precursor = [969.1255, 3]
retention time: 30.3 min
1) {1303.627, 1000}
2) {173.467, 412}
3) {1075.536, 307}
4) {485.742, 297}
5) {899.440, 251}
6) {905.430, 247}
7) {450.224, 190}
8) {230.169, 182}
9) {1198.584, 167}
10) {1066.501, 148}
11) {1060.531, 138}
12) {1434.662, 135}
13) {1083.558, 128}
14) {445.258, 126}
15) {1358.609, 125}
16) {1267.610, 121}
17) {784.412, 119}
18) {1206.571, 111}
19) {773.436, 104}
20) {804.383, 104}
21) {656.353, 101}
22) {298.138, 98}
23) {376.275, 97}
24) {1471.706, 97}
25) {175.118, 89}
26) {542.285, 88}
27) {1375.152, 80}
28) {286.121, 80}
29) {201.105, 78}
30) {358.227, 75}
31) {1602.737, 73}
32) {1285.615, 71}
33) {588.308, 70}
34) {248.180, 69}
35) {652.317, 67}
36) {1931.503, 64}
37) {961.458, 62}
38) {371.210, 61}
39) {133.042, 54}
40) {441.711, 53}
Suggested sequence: [+229.1629]-QSPNQDALDC[+57.0215]LMPMGLTSENVAER, probability 0.99
Mods: a TMT 6/10/11-plex tag on the N-terminus and carbamidomethylation on C10
Chemical formula: C116[13C]4H198N33[15N]O43S3
Precursor mass error: -2.5 ppm
Matched intensity: 64%
Cleavages seen: 16 of 23
Source protein: acetyl-CoA C-acyltransferase (CTHT_0045020, G0S994)
Species: Chaetomium thermophilum
Annotation:
1) {1303.627, 1000} (y12)
2) {173.467, 412} (?)
3) {1075.536, 307} (y10)
4) {485.742, 297} (?)
5) {899.440, 251} (b6)
6) {905.430, 247} (y8)
7) {450.224, 190} (?)
8) {230.169, 182} (cleaved tag)
9) {1198.584, 167} (b9)
10) {1066.501, 148} (?)
11) {1060.531, 138} (?)
12) {1434.662, 135} (y13)
13) {1083.558, 128} (b8)
14) {445.258, 126} (b2)
15) {1358.609, 125} (b10)
16) {1267.610, 121} (?)
17) {784.412, 119} (b5)
18) {1206.571, 111} (y11)
19) {773.436, 104} (?)
20) {804.383, 104} (y7)
21) {656.353, 101} (b4)
22) {298.138, 98} (?)
23) {376.275, 97} (?)
24) {1471.706, 97} (b11)
25) {175.118, 89} (y1)
26) {542.285, 88} (?)
27) {1375.152, 80} (?)
28) {286.121, 80} (int(PMG))
29) {201.105, 78} (?)
30) {358.227, 75} (b1)
31) {1602.737, 73} (b12)
32) {1285.615, 71} (y12-H2O)
33) {588.308, 70} (y5)
34) {248.180, 69} (?)
35) {652.317, 67} (y12(2+))
36) {1931.503, 64} (?)
37) {961.458, 62} (?)
38) {371.210, 61} (?)
39) {133.042, 54} (immonium C(cam))
40) {441.711, 53} (?)

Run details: The origin of the sample is Thermochaetoides thermophila. The sample: strain: CGMCC 3.17990; material: mycelium; medium: CCM medium; time: 3 days growth; temperature: 30, 50 and 55 °C mixed in one TMT set; fraction: 11. Proteins were digested with trypsin. Recorded with HCD fragmentation (instrument: Q Exactive Plus).